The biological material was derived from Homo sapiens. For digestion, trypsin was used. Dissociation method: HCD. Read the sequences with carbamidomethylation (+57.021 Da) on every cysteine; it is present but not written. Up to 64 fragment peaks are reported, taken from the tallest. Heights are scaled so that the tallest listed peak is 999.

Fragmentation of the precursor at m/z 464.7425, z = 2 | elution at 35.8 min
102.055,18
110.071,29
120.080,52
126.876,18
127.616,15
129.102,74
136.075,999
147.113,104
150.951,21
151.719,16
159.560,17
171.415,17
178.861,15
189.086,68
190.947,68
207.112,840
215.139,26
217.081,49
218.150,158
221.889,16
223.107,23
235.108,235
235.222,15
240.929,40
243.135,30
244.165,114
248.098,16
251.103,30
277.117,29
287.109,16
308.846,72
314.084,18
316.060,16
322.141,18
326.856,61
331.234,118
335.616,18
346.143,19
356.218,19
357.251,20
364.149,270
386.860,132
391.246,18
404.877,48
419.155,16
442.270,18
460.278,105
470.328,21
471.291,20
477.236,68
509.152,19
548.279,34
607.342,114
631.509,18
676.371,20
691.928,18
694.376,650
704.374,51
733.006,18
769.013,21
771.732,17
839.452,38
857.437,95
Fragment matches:
147.113,y1 +K
218.150,y2 +A
331.234,y3 +L
460.278,y4 +E
607.342,y5 +F
694.376,y6 +S
857.437,y7 +Y
235.108,b2 +AY
322.141,b3 +S
129.102,y1-H2O
442.270,y4-H2O
676.371,y6-H2O
207.112,a2
215.139,int(EL-CO)
223.107,int(YS-CO)
243.135,int(EL)
251.103,int(YS)
277.117,int(FE)
364.149,int(SFE)
477.236,int(SFEL)
102.055,imm E
120.080,imm F
136.075,imm Y
Peptide call: AYSFELAK
Confidence: 99%
Modifications: none
Elemental formula: C44H65N9O13
Monoisotopic mass: 927.4702 Da
Mass error: +0.3 ppm
Explained intensity: 76%
Backbone bonds with an ion: 7 of 7
From protein: 17-beta-hydroxysteroid dehydrogenase type 3 (HSD17B3, P37058)
Taxon: Homo sapiens
Measured neutral mass: 927.470 Da